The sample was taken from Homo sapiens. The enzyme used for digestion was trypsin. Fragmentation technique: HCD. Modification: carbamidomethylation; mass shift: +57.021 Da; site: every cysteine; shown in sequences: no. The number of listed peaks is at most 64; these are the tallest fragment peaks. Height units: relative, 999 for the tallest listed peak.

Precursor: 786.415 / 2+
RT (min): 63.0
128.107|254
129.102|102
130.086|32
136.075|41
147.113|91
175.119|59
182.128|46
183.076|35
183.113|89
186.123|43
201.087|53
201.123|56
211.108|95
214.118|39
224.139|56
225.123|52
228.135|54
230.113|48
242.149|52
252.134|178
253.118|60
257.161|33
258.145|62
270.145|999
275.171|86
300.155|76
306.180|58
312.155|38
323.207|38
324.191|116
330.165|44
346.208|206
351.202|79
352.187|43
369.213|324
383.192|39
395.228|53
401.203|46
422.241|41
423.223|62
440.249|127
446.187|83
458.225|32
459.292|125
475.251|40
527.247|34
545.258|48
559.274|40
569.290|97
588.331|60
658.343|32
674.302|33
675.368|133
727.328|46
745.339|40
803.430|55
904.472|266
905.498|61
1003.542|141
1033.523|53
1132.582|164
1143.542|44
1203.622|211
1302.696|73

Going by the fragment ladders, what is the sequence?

Precursor m/z 786.415 at 2+ works out to 1570.815 Da neutral mass.

y series (read from the C-terminus; start 19.018, water plus a proton):
y1 147.113: +128.095 = K
y2 275.171: +128.058 = Q
y3 346.208: +71.037 = A
y4 459.292: +113.084 = L/I
y5 588.331: +129.039 = E
y6 675.368: +87.037 = S
y7 803.430: +128.062 = Q
y8 904.472: +101.042 = T
y9 1003.542: +99.070 = V
y10 1132.582: +129.040 = E
y11 1203.622: +71.040 = A
y12 1302.696: +99.074 = V
Final y -> MH+: 269.13 = a stretch that the mass alone does not identify

b series, N-terminal residue first, counted from a proton (1.007):
b 270.145: +269.138 = a stretch that the mass alone does not identify
b 369.213: +99.068 = V
b 440.249: +71.036 = A
b 569.290: +129.041 = E

Result: [gap 269.138]VAEVTQSELAQK, incomplete where a mass is shown. Any L could be I.

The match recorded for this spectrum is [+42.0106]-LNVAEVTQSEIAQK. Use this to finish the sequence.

[+42.0106]-LN accounts for the 269.138 gap (calc. 269.138).
Peptide mass: 1570.820 Da (calculated).

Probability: 99%
Fragment annotation: 147.113: y1, 275.171: y2, 346.208: y3, 459.292: y4, 588.331: y5, 675.368: y6, 803.430: y7, 904.472: y8, 1003.542: y9, 1132.582: y10, 1203.622: y11, 1302.696: y12, 270.145: b2, 369.213: b3, 440.249: b4, 569.290: b5, 129.102: y1-18, 130.086: y1-17, 257.161: y2-18, 258.145: y2-17, 658.343: y6-17, 252.134: b2-18, 253.118: b2-17, 351.202: b3-18, 352.187: b3-17, 422.241: b4-18, 423.223: b4-17, 128.107: a1, 242.149: a2, 183.076: internal AE-18, 183.113: internal VT-18, 186.123: internal NV-28, 201.087: internal AE, 201.123: internal VT, 214.118: internal NV, 230.113: internal TQ, 300.155: internal VAE, 312.155: internal EVT-18, 330.165: internal EVT, 401.203: internal AEVT, 446.187: internal TQSE, 458.225: internal EVTQ